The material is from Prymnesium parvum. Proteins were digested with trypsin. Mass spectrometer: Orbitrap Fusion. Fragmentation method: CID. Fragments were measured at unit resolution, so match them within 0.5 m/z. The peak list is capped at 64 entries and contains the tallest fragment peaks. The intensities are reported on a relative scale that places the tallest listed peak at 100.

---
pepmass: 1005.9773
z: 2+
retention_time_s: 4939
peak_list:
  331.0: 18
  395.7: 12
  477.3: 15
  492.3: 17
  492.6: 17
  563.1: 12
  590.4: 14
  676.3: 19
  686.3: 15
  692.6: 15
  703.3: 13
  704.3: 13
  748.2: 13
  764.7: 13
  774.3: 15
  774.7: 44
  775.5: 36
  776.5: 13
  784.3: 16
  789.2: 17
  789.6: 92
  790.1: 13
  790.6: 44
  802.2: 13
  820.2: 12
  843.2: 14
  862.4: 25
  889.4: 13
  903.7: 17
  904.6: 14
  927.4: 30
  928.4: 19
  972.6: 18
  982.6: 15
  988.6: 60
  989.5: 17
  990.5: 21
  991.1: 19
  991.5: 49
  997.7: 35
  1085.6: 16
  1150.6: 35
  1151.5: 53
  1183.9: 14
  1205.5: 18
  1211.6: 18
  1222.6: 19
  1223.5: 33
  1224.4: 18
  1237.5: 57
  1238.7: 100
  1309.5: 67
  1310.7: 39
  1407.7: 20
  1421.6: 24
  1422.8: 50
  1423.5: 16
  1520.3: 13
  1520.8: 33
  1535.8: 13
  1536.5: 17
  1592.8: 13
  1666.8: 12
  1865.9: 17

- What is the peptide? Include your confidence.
  - MESEILASC[Carbamidomethyl]SNPSIM[Oxidation]VVK [99%]

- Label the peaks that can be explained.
  477.3 b4
492.3 y4
590.4 b5
692.6 y6
703.3 b6
774.3 b7
789.6 y7
843.2 b8-H2O
903.7 y8
972.6 y9-H2O
990.5 y9
1150.6 y10
1205.5 b11-NH3
1222.6 b11
1237.5 y11
1421.6 y13
1666.8 b15

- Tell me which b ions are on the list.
  b4, b5, b6, b7, b11 and b15.